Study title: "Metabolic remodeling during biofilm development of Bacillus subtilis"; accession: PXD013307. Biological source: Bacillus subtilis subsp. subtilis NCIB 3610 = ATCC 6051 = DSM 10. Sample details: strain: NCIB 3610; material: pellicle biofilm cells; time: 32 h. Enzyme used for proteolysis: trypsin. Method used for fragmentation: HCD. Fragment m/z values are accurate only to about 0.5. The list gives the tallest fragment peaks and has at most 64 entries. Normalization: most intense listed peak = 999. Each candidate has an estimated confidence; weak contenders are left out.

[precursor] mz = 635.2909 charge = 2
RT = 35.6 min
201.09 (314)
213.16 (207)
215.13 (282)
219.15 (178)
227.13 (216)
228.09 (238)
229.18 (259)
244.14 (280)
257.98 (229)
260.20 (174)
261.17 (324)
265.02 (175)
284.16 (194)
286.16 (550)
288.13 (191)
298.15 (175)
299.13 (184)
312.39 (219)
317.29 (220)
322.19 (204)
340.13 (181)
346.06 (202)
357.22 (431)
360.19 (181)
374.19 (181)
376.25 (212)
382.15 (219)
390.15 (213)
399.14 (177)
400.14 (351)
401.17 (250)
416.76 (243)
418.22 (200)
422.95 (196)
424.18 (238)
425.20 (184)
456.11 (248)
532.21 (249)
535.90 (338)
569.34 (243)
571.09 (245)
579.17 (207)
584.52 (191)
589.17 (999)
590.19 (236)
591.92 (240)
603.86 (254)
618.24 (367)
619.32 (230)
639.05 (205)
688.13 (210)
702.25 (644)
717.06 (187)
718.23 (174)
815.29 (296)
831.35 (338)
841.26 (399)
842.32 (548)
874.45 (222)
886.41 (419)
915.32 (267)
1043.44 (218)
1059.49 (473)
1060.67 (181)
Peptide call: (pyro)-QGFISDSQYNK (strong)
Modified residues: cyclisation to pyroglutamate on the N-terminus
Error: -0.1 ppm
Explained intensity: 10%
Bonds covered: 3 of 10
Taxon: Bacillus subtilis
Measured neutral mass: 1268.567 Da
Order not shown by the fragments: Q1-I4, S5-Q8, N10-K11
Ion assignments: 244.14 y2-NH3; 261.17 y2; 288.13 a3; 298.15 b3-H2O; 299.13 b3-NH3; 424.18 y3; 841.26 y7